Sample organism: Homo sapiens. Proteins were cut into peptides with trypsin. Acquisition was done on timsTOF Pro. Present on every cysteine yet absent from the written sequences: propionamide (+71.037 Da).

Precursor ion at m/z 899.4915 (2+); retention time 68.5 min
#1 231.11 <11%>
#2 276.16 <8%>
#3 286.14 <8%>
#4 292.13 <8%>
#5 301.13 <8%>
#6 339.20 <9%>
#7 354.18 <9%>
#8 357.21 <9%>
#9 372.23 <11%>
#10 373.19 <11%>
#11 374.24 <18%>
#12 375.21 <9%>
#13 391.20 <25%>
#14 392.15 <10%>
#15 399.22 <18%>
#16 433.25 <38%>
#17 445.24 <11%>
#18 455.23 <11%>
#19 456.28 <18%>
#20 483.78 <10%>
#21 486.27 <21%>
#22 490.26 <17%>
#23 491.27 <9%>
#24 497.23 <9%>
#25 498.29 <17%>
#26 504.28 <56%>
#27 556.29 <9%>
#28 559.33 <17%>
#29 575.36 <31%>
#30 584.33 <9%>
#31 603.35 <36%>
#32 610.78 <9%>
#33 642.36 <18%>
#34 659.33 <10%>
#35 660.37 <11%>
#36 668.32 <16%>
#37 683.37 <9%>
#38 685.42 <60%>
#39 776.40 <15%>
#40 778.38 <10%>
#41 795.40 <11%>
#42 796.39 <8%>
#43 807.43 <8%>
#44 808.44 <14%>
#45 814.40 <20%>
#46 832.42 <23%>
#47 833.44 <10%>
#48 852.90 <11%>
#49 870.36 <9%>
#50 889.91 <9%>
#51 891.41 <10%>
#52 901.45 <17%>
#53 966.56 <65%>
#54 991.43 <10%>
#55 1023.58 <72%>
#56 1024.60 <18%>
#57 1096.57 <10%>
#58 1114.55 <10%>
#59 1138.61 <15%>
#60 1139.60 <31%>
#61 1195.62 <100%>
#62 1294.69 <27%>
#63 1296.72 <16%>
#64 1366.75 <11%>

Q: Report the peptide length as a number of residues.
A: A total of 18 residues.

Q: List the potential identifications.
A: LAFTAVGDGPPSPTIQVK
Confidence: 0.99

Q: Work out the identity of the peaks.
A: {"357.21": "y3-NH3", "374.24": "y3", "399.22": "internal SPTI", "433.25": "b4", "483.78": "y9 2+", "486.27": "b5-H2O", "504.28": "b5", "603.35": "b6", "642.36": "b7-H2O", "660.37": "b7", "683.37": "y14 2+", "685.42": "y6", "807.43": "y16 2+", "814.40": "b9-H2O", "832.42": "b9", "966.56": "y9", "1023.58": "y10", "1138.61": "y11", "1195.62": "y12", "1294.69": "y13"}

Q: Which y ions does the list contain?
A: y3, y6, y9, y10, y11, y12, y13, y14 and y16.

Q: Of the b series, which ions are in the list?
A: b4, b5, b6, b7 and b9.

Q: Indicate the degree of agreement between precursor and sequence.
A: The m/z should be 899.4909 in theory, so the error is +0.7 ppm.

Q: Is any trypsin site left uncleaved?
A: The peptide contains none.